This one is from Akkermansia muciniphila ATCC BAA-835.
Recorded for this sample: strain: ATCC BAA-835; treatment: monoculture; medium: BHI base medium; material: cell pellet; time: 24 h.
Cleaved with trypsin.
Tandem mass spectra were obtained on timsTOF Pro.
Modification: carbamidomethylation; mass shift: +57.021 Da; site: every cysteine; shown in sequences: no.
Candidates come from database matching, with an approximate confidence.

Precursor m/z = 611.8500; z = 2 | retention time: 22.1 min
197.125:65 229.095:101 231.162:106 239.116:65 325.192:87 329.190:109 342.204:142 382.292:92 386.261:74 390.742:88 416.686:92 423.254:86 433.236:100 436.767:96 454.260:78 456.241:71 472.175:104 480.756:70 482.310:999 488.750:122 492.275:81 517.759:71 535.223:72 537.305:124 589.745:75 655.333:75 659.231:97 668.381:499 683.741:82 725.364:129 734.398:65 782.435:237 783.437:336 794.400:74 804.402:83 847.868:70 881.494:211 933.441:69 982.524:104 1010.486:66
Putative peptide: ELVVNWPPLR
Confidence: highly likely
Mods: none
Error: -1.3 ppm
Matched intensity: 43%
Neutral mass: 1221.685 Da
Order taken from the database: E1-V3, P7-R10
Ion assignments:
197.125 65 unknown
229.095 101 unknown
231.162 106 unknown
239.116 65 unknown
325.192 87 unknown
329.190 109 unknown
342.204 142 b3
382.292 92 unknown
386.261 74 unknown
390.742 88 unknown
416.686 92 unknown
423.254 86 b4-H2O
433.236 100 unknown
436.767 96 unknown
454.260 78 unknown
456.241 71 unknown
472.175 104 unknown
480.756 70 unknown
482.310 999 y4
488.750 122 unknown
492.275 81 unknown
517.759 71 unknown
535.223 72 unknown
537.305 124 b5-H2O
589.745 75 unknown
655.333 75 unknown
659.231 97 unknown
668.381 499 y5
683.741 82 unknown
725.364 129 unknown
734.398 65 unknown
782.435 237 y6
783.437 336 unknown
794.400 74 unknown
804.402 83 unknown
847.868 70 unknown
881.494 211 y7
933.441 69 unknown
982.524 104 unknown
1010.486 66 unknown